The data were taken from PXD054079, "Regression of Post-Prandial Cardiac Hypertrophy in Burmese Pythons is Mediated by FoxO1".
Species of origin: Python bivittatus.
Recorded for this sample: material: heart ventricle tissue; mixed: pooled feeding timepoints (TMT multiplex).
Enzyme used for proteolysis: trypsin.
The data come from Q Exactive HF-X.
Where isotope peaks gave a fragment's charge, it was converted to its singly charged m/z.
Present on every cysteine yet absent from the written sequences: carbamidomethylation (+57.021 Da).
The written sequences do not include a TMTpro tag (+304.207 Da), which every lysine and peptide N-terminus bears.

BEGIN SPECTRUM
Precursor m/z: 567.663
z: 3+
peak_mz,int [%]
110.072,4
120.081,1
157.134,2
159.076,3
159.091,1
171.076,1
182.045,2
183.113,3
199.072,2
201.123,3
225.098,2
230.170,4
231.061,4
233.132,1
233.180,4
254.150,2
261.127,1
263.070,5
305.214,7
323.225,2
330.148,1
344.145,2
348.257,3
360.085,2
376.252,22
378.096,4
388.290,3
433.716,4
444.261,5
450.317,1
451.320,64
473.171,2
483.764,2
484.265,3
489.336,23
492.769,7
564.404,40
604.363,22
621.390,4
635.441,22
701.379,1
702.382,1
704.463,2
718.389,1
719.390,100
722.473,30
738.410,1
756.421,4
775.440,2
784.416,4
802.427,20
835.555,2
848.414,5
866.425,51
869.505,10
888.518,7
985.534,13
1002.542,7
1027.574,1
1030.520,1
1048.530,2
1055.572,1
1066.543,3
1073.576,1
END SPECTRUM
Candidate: ALDDM[+15.9949]ISALK
Match probability: 99%
Other contenders: n/a
PTMs: oxidation on M5
Chemical formula: C62[13C]14H131N13[15N]4O23S
Share of listed intensity explained: 81%
Cleavages seen: 9 of 9
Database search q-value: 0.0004
Source protein: T-complex protein 1 subunit gamma (CCT3, A0A9F2R7C2)
Organism: Python bivittatus
Neutral mass: 1699.967 Da
Stretches of unproven order: none
Assigned peaks:
451.320: y1
564.404: y2
635.441: y3
722.473: y4
835.555: y5
376.252: b1
489.336: b2
604.363: b3
719.390: b4
866.425: b5
1066.543: b7
704.463: y4-H2O
701.379: b4-H2O
802.427: b5-CH4SO
848.414: b5-H2O
1002.542: b7-CH4SO
1048.530: b7-H2O
1073.576: b8-CH4SO
348.257: a1
159.076: SA internal
183.113: IS-H2O internal
201.123: IS internal
231.061: DD internal
233.132: M[+15.9949]I-CO internal
261.127: M[+15.9949]I internal
263.070: DM[+15.9949] internal
344.145: LDD internal
378.096: DDM[+15.9949] internal
305.214: tag ion